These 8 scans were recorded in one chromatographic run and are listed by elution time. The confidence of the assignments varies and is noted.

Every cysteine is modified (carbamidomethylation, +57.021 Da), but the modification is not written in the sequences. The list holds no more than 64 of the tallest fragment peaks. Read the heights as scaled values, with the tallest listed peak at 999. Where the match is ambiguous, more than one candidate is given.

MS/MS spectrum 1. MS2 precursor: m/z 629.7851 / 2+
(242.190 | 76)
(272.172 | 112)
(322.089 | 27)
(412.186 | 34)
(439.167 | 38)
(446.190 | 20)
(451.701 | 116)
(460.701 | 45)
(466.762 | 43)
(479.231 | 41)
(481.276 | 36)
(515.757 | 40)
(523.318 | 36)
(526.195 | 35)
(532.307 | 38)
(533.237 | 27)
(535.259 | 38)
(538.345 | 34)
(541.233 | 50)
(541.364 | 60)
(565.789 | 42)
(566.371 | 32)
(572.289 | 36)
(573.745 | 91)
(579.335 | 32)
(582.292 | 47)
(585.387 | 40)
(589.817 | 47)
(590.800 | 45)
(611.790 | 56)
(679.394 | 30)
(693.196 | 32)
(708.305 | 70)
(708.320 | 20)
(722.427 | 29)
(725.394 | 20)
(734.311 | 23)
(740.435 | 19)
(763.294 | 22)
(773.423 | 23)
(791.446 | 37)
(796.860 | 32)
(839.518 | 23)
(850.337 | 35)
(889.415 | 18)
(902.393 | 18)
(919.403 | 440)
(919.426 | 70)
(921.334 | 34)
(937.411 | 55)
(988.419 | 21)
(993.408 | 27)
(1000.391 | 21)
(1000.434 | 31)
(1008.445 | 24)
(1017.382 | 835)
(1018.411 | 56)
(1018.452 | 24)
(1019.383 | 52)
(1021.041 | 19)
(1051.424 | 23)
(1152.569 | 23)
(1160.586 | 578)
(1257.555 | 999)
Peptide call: IKPNLS[Phospho]SS[Phospho]PR - leaning, 75%; or IKPNLSS[Phospho]S[Phospho]PR - doubtful, 20%
Fragment matches under the best match: {"242.190": "b2+", "272.172": "y2+", "439.167": "y3+", "526.195": "y4+", "566.371": "b5+", "693.196": "y5+", "708.305": "y6-H3PO4+", "722.427": "b7-H3PO4+", "889.415": "b8-H3PO4+", "919.403": "y8-H3PO4+", "1017.382": "y8+"}

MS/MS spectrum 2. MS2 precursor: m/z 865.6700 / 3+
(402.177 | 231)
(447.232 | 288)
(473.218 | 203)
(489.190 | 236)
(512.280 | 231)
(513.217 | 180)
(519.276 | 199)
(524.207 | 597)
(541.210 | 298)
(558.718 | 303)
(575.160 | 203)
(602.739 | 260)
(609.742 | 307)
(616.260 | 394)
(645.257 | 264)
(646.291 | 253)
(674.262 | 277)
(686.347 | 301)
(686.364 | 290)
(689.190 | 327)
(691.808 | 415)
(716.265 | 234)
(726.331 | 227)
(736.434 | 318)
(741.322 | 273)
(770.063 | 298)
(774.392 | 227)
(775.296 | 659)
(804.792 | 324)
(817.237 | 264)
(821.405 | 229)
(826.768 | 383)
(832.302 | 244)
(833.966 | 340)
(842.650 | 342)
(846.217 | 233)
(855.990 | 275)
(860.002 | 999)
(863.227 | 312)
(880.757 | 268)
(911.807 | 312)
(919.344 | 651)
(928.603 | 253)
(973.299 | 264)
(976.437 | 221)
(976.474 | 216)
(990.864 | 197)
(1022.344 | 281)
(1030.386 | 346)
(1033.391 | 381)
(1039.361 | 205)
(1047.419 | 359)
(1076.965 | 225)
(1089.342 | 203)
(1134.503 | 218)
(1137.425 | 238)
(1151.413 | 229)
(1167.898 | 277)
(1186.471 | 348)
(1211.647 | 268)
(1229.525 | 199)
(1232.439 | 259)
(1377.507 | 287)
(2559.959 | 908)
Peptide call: QCLEDSDAGASNEY[Phospho]DSSPAAWNK - tentative, 40%; or QCLEDSDAGASNEYDSS[Phospho]PAAWNK - doubtful, 30%; or QCLEDSDAGASNEYDS[Phospho]SPAAWNK - doubtful, 15%
Fragment matches under the best match: {"402.177": "b3+", "447.232": "y3+", "513.217": "b4-H2O+", "609.742": "y10++", "674.262": "y11++", "686.364": "y6+", "716.265": "b6-NH3+", "860.002": "precursor-NH3+++", "919.344": "b8+", "1030.386": "b10-NH3+", "1047.419": "b10+", "1377.507": "b13+"}

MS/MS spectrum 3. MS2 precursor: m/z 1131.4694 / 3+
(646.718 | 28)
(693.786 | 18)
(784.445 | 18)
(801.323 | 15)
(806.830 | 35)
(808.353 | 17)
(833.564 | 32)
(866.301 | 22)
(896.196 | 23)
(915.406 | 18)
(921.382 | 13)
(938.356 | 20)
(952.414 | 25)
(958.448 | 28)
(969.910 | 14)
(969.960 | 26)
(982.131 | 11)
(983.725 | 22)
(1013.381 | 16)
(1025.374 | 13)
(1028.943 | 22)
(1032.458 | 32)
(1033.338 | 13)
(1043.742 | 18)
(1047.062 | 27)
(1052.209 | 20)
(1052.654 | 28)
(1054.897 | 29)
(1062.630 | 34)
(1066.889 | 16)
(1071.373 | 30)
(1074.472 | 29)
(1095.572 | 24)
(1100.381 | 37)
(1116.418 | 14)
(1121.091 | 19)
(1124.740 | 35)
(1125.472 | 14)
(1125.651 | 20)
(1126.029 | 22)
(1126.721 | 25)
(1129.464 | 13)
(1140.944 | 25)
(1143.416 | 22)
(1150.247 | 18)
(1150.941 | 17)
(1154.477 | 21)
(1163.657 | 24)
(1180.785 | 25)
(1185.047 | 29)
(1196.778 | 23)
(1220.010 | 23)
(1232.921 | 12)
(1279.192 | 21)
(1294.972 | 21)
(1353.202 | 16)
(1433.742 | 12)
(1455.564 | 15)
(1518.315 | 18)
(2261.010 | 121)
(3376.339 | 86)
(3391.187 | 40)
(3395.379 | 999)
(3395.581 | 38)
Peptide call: T[Phospho]NSDSALHQSTMTPTQPESFSSGS[Phospho]QDVHQK - doubtful, 15%; or TNS[Phospho]DSALHQSTMTPTQPESFSSGS[Phospho]QDVHQK - doubtful, 10%; or TNSDS[Phospho]ALHQSTMTPTQPESFSSGS[Phospho]QDVHQK - doubtful, 10%; or anything else - leaning, 65%
Fragment matches under the best match: {"693.786": "y12++", "806.830": "y14++", "808.353": "b8-H3PO4+", "921.382": "y7+", "969.910": "y17++", "1125.472": "precursor-H2O+++", "2261.010": "y21-H3PO4+"}

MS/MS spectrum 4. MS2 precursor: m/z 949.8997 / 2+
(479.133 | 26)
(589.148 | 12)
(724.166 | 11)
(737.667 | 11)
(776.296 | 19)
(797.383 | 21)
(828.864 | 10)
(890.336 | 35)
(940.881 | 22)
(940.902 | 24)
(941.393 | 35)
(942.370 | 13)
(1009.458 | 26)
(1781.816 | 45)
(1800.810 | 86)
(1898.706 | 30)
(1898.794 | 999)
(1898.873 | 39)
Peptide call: SHSS[Phospho]PSLNPDTS[Phospho]PITAK - doubtful, 35%; or S[Phospho]HSSPSLNPDTS[Phospho]PITAK - doubtful, 20%; or SHS[Phospho]SPSLNPDTS[Phospho]PITAK - doubtful, 10%; or SHSS[Phospho]PSLNPDTSPIT[Phospho]AK - doubtful, 5%; or anything else - doubtful, 30%
Fragment matches under the best match: {"479.133": "b4+", "776.296": "b7+", "797.383": "y7+", "828.864": "y15-H2O++", "890.336": "b8+", "940.902": "precursor-H2O++", "941.393": "precursor-NH3++", "1009.458": "y9+", "1898.794": "precursor+"}

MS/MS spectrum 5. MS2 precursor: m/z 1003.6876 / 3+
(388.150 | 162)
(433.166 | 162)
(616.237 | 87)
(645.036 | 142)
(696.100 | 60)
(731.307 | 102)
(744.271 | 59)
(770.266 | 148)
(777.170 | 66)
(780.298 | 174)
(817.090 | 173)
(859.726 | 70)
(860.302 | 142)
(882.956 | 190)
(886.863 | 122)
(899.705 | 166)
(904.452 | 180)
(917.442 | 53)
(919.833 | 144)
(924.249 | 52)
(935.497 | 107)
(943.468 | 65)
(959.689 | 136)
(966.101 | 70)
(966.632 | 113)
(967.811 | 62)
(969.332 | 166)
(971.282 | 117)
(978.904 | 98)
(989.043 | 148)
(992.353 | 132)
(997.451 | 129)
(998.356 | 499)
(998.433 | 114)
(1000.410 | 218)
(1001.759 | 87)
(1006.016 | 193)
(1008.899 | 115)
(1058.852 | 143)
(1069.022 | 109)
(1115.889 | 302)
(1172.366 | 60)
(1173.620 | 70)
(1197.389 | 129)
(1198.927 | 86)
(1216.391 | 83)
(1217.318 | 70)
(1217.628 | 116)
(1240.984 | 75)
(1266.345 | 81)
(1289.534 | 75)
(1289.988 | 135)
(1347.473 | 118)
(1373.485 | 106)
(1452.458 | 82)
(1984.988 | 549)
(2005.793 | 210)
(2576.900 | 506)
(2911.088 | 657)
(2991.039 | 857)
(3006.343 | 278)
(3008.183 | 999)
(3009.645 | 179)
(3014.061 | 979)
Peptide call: EGMNPSYDEY[Phospho]ADSDEDQHDAY[Phospho]LER - tentative, 45%; or EGMNPSYDEYADS[Phospho]DEDQHDAY[Phospho]LER - doubtful, 5%; or EGMNPSY[Phospho]DEYADSDEDQHDAY[Phospho]LER - doubtful, 5%; or anything else - tentative, 45%
Fragment matches under the best match: {"616.237": "b6+", "731.307": "y5+", "1197.389": "y18++", "1452.458": "b12+"}

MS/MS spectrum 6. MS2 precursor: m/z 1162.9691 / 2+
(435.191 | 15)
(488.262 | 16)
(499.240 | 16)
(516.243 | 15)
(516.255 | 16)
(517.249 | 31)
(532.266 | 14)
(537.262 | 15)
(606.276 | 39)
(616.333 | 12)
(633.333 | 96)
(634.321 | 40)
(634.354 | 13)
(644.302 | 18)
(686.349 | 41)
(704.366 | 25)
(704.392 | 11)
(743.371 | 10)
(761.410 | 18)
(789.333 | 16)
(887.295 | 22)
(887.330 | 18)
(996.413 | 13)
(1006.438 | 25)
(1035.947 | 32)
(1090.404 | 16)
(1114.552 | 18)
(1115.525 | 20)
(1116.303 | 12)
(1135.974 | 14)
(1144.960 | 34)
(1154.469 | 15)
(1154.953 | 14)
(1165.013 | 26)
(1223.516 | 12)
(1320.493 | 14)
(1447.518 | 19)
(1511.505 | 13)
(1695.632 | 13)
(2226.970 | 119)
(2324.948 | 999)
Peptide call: ADFTVVAGDEGSSTTGGS[Phospho]SEENK - leaning, 70%; or ADFTVVAGDEGSSTTGGSS[Phospho]EENK - doubtful, 5%; or anything else - doubtful, 25%
Fragment matches under the best match: {"435.191": "b4+", "516.243": "b5-H2O+", "606.276": "y5+", "633.333": "b6+", "686.349": "b7-H2O+", "704.366": "b7+", "743.371": "b8-H2O+", "789.333": "y8-H3PO4+", "887.330": "y8+", "996.413": "y20++", "1154.469": "precursor-NH3++", "1320.493": "y13+", "2324.948": "precursor+"}

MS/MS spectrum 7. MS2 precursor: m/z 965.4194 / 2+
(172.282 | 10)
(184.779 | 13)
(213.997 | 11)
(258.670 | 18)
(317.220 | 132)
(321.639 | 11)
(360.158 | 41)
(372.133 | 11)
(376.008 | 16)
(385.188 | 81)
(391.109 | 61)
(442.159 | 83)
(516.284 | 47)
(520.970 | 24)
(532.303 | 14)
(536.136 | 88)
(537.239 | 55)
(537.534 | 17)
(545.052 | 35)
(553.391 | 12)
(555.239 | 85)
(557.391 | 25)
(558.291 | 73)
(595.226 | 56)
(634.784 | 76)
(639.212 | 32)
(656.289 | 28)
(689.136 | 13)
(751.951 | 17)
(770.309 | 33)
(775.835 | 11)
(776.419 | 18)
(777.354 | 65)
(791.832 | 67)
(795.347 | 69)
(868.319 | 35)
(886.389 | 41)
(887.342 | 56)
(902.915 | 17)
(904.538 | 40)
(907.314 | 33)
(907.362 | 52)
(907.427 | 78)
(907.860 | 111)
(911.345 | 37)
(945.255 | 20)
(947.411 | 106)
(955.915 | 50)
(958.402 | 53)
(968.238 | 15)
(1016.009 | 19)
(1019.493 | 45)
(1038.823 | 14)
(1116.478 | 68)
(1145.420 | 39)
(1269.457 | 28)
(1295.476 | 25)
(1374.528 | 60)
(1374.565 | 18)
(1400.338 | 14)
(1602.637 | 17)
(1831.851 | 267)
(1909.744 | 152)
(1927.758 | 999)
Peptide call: EEDGSLS[Phospho]LDGADSTGVVAK - doubtful, 35%; or EEDGS[Phospho]LSLDGADSTGVVAK - doubtful, 25%; or anything else - tentative, 40%
Fragment matches under the best match: {"317.220": "y3+", "776.419": "y8+", "911.345": "b8+", "1269.457": "b12+"}

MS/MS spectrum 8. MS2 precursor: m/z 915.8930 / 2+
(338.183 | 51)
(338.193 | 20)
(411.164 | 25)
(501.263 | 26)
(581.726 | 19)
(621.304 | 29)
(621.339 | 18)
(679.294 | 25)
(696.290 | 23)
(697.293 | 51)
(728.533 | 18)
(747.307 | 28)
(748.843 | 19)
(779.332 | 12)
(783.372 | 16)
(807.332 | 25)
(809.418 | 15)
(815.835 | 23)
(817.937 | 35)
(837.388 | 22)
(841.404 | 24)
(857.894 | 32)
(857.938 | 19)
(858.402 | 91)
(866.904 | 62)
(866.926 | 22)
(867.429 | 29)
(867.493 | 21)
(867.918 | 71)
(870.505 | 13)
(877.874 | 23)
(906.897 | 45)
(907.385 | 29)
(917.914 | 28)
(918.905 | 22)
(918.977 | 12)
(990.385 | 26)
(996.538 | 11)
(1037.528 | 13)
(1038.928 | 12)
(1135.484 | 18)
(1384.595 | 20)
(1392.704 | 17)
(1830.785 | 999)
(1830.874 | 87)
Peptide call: SLHPWYGIT[Phospho]PTSS[Phospho]PK - fairly confident, 90%; or SLHPWYGIT[Phospho]PTS[Phospho]SPK - doubtful, 5%
Chemical formula: C78H117N19O28P2
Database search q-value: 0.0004
Fragment matches under the best match: {"338.183": "b3+", "411.164": "y3+", "501.263": "y5-H3PO4+", "621.304": "b5+", "696.290": "y6+", "747.307": "y12++", "779.332": "y7-H3PO4+", "807.332": "y13-NH3++", "815.835": "y13++", "841.404": "b7+", "866.904": "precursor-H3PO4++", "906.897": "precursor-H2O++", "907.385": "precursor-NH3++", "990.385": "y8+", "1037.528": "b9-H3PO4+", "1135.484": "b9+", "1830.785": "precursor+"}

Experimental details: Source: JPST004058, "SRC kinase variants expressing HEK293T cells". The sample derives from Homo sapiens. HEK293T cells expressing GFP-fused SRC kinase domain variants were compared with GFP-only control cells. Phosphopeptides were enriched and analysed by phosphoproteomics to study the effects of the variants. Recorded for this sample: strain: HEK293T; material: cell lysate; extract: TiO2 phosphopeptide enrichment. Enzyme: trypsin.